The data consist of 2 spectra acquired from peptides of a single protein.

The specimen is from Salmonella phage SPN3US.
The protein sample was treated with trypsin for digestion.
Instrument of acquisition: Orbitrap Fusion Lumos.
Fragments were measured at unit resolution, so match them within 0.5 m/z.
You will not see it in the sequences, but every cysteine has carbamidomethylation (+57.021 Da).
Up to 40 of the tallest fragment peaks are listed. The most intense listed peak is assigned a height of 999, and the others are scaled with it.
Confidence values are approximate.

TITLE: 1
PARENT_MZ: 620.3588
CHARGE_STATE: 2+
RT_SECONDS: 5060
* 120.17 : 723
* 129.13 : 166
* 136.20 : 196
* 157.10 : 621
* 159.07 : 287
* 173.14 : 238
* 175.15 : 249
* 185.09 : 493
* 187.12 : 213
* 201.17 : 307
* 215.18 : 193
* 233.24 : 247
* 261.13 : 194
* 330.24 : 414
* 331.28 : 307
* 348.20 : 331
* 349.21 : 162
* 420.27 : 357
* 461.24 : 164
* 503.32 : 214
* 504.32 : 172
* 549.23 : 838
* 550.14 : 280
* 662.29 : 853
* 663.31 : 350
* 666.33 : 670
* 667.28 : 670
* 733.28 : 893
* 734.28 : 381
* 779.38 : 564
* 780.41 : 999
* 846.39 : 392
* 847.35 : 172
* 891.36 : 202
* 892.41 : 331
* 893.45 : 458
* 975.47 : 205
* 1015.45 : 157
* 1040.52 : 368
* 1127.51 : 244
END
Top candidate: LSFLLYNLTR [99%]
Peak assignments:
* 120.17 = imm F
* 136.20 = imm Y
* 157.10 = y(1)-H2O
* 173.14 = a(2)
* 175.15 = y(1)
* 201.17 = b(2)
* 330.24 = b(3)-H2O
* 348.20 = b(3)
* 461.24 = b(4)
* 503.32 = y(4)
* 666.33 = y(5)
* 779.38 = y(6)
* 892.41 = y(7)

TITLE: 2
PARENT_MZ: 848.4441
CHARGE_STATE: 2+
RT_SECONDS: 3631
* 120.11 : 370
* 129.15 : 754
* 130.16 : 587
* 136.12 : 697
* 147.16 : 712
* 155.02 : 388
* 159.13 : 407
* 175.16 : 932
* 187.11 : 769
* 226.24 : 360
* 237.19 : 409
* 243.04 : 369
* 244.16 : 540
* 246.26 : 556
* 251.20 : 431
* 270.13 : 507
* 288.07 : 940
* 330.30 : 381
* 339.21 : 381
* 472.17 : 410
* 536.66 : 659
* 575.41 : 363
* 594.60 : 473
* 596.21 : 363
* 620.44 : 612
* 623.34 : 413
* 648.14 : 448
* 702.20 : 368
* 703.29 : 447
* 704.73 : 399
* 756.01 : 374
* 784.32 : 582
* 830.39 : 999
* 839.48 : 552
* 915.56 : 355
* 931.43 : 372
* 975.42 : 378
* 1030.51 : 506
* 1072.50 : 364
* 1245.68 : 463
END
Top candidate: GETYGGTDIVKDTIVK [99%]
Peak assignments:
* 129.15 = y(1)-H2O
* 136.12 = imm Y
* 147.16 = y(1)
* 159.13 = a(2)
* 187.11 = b(2)
* 246.26 = y(2)
* 270.13 = b(3)-H2O
* 288.07 = b(3)
* 575.41 = y(5)
* 623.34 = y(12)^2+
* 703.29 = y(6)
* 839.48 = precursor-H2O^2+
* 915.56 = y(8)
* 1030.51 = y(9)
* 1245.68 = y(12)

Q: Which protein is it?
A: Putative virion structural protein 26 (SPN3US_0259, G5DF02).

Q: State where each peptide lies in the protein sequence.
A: GETYGGTDIVKDTIVK (300-315), LSFLLYNLTR (347-356).

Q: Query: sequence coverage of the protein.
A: The covered part amounts to 26 of 547 residues (5%).